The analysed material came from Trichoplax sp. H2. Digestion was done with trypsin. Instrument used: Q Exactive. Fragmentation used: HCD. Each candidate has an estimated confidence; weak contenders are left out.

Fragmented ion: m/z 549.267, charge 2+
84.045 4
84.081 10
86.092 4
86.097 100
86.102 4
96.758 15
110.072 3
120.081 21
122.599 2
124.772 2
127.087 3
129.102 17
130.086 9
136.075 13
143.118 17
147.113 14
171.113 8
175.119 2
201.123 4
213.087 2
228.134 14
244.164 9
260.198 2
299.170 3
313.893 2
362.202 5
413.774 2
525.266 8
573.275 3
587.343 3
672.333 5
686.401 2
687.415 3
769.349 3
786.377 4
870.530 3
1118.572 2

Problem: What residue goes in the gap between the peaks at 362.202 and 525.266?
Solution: Observed difference: 163.064. Matching residue: tyrosine (Y). Residue mass: 163.063.

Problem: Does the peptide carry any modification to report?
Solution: Yes. Modification(s): cyclisation to pyroglutamate on the N-terminus.

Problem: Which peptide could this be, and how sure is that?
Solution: (-17.03)-QSLNFYGGTK
Match confidence: high
Not ruled out: n/a

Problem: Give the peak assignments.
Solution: 84.045 [a1], 84.081 [immonium K-17], 86.097 [immonium L/I], 120.081 [immonium F], 129.102 [y1-18], 130.086 [y1-17], 136.075 [immonium Y], 147.113 [y1], 201.123 [int. SL], 228.134 [int. LN], 362.202 [y4], 525.266 [y5], 672.333 [y6], 769.349 [y7-17], 786.377 [y7]

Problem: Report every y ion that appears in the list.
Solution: y1, y4, y5, y6 and y7.